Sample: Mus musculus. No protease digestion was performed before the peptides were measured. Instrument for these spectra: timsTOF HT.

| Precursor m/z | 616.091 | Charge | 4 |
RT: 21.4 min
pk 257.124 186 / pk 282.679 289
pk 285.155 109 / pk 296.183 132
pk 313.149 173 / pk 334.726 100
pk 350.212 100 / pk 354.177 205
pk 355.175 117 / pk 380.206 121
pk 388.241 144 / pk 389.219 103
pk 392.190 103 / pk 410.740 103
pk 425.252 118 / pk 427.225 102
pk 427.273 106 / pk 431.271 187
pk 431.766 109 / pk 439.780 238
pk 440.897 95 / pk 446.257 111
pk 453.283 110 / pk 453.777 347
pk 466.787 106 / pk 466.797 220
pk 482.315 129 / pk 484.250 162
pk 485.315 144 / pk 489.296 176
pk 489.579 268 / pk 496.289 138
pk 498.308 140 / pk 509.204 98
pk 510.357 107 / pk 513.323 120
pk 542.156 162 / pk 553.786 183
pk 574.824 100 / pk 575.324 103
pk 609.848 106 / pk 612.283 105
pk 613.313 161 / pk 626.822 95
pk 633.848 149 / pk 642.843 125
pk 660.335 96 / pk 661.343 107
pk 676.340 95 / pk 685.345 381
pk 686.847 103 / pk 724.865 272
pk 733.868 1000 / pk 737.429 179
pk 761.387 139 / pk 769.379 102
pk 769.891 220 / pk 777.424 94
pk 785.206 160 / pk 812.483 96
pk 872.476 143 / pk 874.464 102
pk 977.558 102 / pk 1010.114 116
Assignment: QKKLQQGIAPSGPAGELKFEPHT
Certainty: 0.90
Modifications: none
Molecular formula: C110H177N31O33
Cleavages seen: 6 of 22
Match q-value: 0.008
Source protein: Nucleobindin-2 (Nucb2, P81117)
Location: 398-420
Taxon: Mus musculus
Stretches of unproven order: Q1-I8, S11-G12, P13-E20, H22-T23
Annotated peaks: 733.868 -> y14^2, 685.345 -> y13^2, 453.777 -> b8-18^2, 724.865 -> y14-18^2, 489.579 -> y14^3, 354.177 -> y3, 257.124 -> y2, 737.429 -> b6-17, 489.296 -> b9-18^2, 313.149 -> internal-APSG, 613.313 -> y11^2, 498.308 -> b9^2, 609.848 -> b12-18^2, 612.283 -> y5-18, 427.225 -> y7-18^2, 769.379 -> y15^2, 676.340 -> y13-18^2